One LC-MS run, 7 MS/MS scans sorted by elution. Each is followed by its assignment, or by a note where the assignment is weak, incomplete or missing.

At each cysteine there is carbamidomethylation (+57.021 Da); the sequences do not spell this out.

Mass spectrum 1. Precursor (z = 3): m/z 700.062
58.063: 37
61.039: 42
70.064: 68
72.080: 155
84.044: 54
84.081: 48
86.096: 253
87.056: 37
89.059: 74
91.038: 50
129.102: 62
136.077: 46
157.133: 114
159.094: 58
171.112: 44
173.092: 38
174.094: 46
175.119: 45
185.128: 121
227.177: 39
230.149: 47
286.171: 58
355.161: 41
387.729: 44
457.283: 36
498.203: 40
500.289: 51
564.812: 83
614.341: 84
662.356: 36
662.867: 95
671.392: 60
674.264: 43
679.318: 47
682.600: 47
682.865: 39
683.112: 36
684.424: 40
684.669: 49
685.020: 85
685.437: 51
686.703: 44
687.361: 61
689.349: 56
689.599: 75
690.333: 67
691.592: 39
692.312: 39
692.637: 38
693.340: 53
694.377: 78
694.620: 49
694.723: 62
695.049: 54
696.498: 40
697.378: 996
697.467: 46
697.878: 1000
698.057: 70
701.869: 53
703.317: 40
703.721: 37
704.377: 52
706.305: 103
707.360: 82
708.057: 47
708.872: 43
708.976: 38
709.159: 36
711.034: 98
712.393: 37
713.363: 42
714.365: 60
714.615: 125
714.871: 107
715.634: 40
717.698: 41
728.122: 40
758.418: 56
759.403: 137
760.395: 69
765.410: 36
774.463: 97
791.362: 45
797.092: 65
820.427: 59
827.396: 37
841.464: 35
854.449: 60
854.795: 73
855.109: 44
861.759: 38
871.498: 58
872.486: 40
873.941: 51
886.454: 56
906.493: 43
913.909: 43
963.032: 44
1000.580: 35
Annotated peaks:
175.119 y1 +R
758.418 y6
662.867 y11^2+
774.463 b7
387.729 b7^2+
871.498 b8 +P
500.289 b9^2+ +Q
564.812 b10^2+ +E
614.341 b11^2+ +V
694.377 precursor-NH3^3+
70.064 P immonium
72.080 V immonium
84.044 E-H2O immonium
84.081 K-NH3 immonium
86.096 L/I immonium
87.056 N immonium
Peptide candidates: {"PIKHQGLPQEVLNENLLR": 0.50}

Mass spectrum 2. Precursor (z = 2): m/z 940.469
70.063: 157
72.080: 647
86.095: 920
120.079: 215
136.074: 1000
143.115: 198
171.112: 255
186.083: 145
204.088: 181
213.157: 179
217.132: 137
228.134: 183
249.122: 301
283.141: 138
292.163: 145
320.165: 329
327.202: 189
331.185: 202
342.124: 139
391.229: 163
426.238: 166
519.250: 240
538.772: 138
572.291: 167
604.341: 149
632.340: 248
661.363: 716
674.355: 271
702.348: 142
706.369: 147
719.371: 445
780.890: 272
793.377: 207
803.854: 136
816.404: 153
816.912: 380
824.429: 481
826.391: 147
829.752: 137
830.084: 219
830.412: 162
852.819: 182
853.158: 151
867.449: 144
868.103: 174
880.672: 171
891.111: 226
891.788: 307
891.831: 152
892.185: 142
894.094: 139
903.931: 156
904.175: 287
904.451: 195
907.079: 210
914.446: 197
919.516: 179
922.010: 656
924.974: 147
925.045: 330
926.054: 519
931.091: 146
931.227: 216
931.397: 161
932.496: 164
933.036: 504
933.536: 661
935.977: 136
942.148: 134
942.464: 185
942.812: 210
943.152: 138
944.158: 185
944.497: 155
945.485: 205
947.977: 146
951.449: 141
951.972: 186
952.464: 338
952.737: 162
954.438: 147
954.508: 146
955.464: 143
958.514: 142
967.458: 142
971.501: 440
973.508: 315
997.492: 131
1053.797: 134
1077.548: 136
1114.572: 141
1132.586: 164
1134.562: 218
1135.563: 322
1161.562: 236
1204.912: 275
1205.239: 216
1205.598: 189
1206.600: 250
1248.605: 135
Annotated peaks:
249.122 y2 +VM
320.165 y3 +A
674.355 y7
1161.562 y11
1248.605 y12 +S
228.134 b2 +QV
519.250 b4 +YQ
632.340 b5 +I
719.371 b6 +S
1077.548 b9 +PFN
1206.600 b10 +E
702.348 b6-NH3
945.485 b8-H2O
327.202 int(GVAV)
426.238 int(QISP)
70.063 P immonium
72.080 V immonium
86.095 L/I immonium
120.079 F immonium
136.074 Y immonium
Peptide candidates: {"QVYQISPFNEPTGVAVM": 0.95}
Calculated mass: 1878.9186 Da; Intensity explained: 27%

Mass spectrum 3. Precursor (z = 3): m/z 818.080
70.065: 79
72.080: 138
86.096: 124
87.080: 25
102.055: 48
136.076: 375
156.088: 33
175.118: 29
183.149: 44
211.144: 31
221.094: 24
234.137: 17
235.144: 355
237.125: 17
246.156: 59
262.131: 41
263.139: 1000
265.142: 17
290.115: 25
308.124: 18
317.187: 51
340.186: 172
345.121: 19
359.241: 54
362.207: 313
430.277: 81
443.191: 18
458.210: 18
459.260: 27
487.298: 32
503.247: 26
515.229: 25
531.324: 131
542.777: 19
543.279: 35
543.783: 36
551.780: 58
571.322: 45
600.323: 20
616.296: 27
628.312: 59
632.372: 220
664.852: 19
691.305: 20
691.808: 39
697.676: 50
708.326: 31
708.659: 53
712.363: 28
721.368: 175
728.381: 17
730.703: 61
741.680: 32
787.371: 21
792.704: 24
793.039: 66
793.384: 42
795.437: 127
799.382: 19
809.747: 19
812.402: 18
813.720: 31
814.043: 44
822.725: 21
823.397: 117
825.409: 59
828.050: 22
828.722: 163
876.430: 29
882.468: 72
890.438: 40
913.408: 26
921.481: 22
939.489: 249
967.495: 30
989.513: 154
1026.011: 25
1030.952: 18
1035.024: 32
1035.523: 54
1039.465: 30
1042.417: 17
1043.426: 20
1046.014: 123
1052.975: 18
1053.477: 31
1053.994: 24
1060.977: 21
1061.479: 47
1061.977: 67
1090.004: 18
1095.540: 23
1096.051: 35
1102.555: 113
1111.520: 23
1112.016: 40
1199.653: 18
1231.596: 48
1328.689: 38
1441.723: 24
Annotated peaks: no ion series assigned
Peptide candidates: unassigned

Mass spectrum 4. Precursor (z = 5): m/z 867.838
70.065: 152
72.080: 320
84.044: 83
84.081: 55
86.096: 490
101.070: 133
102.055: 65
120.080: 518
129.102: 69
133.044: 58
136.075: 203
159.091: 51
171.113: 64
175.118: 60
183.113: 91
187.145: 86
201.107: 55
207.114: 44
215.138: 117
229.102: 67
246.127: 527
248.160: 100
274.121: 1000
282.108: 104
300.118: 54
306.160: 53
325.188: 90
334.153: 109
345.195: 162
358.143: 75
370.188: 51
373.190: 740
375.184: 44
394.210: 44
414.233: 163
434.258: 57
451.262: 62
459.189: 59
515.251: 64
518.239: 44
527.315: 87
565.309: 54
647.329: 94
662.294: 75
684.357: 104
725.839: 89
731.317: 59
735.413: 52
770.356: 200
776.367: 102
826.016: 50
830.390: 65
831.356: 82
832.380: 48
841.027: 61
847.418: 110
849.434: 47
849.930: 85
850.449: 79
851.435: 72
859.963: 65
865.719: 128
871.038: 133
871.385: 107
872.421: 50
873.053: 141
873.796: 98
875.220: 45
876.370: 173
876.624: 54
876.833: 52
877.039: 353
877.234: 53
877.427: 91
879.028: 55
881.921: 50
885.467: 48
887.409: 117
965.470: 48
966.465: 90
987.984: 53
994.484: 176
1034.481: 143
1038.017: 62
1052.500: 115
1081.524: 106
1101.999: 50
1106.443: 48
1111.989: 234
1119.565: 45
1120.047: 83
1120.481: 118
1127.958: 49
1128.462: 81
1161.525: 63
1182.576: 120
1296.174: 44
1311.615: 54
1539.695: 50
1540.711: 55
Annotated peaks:
175.118 y1 +R
451.262 y3 +IY
565.309 y4 +N
735.413 y6 +GL
850.449 y7 +D
965.470 y8 +D
1052.500 y9 +S
725.839 y13^2+
865.719 y24^3+
215.138 b2 +LT
414.233 b4 +QA
527.315 b5 +L
1034.481 y9-H2O
518.239 y9-NH3^2+
325.188 b3-H2O
187.145 a2
282.108 int(PDS-H2O)
300.118 int(PDS)
70.065 P immonium
72.080 V immonium
84.044 E-H2O immonium
84.081 K-NH3 immonium
86.096 L/I immonium
101.070 Q immonium
102.055 E immonium
120.080 F immonium
136.075 Y immonium
Peptide candidates: {"LTQALTGQLSIPIKFEYSN[Deamidated]GHVGNLMAPDSVSDDGLNIYR": 0.65, "LTQALTGQLSIPIKFEYSNGHVGN[Deamidated]LMAPDSVSDDGLNIYR": 0.15, "LTQALTGQLSIPIKFEYSNGHVGNLMAPDSVSDDGLNIYR via the M+1 peak": 0.05}
Deamidation and a 13C precursor both add about 1 Da.

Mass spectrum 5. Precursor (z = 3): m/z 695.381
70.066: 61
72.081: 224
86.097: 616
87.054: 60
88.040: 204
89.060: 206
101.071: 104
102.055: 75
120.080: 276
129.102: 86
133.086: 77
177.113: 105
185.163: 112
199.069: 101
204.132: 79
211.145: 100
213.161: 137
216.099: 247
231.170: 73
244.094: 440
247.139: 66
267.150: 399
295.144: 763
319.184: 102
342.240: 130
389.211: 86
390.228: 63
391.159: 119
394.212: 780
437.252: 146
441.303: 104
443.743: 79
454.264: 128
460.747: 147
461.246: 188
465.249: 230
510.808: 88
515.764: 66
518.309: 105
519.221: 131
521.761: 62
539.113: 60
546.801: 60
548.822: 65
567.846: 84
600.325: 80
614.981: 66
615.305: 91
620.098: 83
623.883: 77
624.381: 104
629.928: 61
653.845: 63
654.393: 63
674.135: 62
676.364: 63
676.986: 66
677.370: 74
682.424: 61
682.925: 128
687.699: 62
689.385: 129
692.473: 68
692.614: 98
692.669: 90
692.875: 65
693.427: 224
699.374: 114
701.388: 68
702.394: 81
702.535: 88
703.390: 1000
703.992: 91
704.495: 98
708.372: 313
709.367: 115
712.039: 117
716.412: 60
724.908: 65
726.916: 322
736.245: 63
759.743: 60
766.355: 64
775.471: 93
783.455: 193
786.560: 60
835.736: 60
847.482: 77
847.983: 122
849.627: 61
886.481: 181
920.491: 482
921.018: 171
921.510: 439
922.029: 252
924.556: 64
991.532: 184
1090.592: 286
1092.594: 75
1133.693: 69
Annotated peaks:
886.481 y7
443.743 y7^2+
726.916 y12^2+
783.455 y13^2+ +I
847.482 y14^2+ +Q
921.018 y15^2+ +F
244.094 b2 +NE
391.159 b3 +F
519.221 b4 +Q
87.054 a1
216.099 a2
689.385 precursor-H2O^3+
454.264 int(PDLK)
70.066 P immonium
86.097 L/I immonium
88.040 D immonium
101.071 Q immonium
102.055 E immonium
120.080 F immonium
847.983 y14^2+ iso1
Peptide candidates: {"NEFQIPDLKIPEFQLPR": 0.50}

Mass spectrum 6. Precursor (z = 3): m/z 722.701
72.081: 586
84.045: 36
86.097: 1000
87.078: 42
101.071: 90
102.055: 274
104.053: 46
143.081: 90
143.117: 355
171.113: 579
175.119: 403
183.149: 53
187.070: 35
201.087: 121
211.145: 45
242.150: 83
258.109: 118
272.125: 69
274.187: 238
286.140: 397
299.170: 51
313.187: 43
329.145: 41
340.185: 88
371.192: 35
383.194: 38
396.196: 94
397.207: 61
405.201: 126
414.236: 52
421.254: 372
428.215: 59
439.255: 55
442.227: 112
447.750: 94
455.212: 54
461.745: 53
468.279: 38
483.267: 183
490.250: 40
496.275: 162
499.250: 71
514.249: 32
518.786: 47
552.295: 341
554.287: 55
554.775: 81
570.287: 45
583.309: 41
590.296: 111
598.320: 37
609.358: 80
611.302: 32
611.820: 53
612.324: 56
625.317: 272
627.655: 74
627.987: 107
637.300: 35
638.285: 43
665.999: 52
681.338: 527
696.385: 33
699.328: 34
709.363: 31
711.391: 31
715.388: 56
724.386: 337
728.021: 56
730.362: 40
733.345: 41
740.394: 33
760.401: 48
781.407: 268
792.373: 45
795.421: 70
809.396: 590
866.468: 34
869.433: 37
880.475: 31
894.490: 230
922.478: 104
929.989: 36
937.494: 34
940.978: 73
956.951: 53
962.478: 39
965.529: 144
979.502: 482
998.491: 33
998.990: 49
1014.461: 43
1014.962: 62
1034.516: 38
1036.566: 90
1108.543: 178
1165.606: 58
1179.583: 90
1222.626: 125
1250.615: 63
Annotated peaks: no ion series assigned
Peptide candidates: no peptide assigned

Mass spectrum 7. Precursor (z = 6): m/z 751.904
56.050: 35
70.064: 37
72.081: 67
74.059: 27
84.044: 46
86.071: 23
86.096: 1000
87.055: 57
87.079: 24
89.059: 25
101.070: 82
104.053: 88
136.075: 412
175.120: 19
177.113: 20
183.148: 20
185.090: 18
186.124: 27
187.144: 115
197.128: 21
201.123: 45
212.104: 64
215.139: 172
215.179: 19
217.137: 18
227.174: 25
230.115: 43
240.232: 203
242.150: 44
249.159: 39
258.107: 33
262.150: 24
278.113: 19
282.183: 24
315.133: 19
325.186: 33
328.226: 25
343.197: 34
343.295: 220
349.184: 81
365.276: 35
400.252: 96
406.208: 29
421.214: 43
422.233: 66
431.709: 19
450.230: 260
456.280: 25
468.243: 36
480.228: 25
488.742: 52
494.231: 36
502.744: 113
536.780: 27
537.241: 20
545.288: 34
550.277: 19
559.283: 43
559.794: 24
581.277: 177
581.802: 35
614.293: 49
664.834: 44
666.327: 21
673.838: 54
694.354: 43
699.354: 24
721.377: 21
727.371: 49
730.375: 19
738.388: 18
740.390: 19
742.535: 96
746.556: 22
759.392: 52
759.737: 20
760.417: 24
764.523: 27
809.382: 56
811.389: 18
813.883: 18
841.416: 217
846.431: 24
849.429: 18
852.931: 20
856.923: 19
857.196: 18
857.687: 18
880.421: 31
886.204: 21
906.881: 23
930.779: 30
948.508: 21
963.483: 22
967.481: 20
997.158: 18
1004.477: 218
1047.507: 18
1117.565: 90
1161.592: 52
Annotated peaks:
175.120 y1 +R
262.150 y2 +S
349.184 y3 +S
450.230 y4 +T
581.277 y5 +M
694.354 y6 +L
809.382 y7 +D
880.421 y8 +A
1161.592 y11 +PIA
614.293 b5
727.371 b6 +L
841.416 b7 +N
421.214 b7^2+
1004.477 b8 +Y
502.744 b8^2+
1117.565 b9 +I
559.283 b9^2+
673.838 b11^2+ +QT
730.375 b12^2+ +L
431.709 y8-H2O^2+
1047.507 y10-NH3
494.231 b8-NH3^2+
550.277 b9-H2O^2+
664.834 b11-H2O^2+
721.377 b12-H2O^2+
187.144 int(TL-CO)
197.128 int(TL-H2O)
201.123 int(TV)
212.104 int(QT-H2O)
215.139 int(TL)
227.174 int(LL)
230.115 int(QT)
242.150 int(IQ)
258.107 int(AAD)
278.113 int(NY)
282.183 int(PIA)
325.186 int(IQT-H2O)
343.197 int(IQT)
456.280 int(IQTL)
468.243 int(PIAAD)
70.064 P immonium
72.081 V immonium
74.059 T immonium
84.044 E-H2O immonium
86.096 L/I immonium
87.055 N immonium
101.070 Q immonium
104.053 M immonium
136.075 Y immonium
Peptide candidates: {"IRNDDLNYIQTLLTVSLTLHLLQADEHTLPIAADLMTSSR via the M+1 peak": 0.85}
Calculated mass: 4504.3636 Da; Intensity explained: 71%

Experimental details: The digesting enzyme was trypsin. How were the ions fragmented? By CID.